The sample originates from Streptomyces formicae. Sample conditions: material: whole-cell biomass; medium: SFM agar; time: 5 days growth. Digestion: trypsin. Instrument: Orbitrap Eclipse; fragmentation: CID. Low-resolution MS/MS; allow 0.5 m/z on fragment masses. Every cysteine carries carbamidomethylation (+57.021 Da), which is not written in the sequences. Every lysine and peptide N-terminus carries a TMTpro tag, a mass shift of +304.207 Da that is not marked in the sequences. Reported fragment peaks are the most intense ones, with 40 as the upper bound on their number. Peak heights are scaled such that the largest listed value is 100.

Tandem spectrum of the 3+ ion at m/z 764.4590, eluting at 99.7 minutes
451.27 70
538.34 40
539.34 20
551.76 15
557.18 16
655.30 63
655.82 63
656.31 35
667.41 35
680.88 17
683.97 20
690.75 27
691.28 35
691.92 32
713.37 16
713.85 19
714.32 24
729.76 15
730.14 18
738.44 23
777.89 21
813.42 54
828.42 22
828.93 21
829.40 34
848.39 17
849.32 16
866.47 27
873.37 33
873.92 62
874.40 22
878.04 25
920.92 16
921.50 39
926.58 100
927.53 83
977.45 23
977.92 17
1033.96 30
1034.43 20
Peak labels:
451.27	y1+
538.34	y2+
667.41	y3+
738.44	y4+
866.47	y6+
926.58	b7+
713.37	b12++
921.50	b17++
813.42	b6+ or b15++
Suggested sequence: PAAVLGIPVGFVGAAESK
Chance of being right: 65%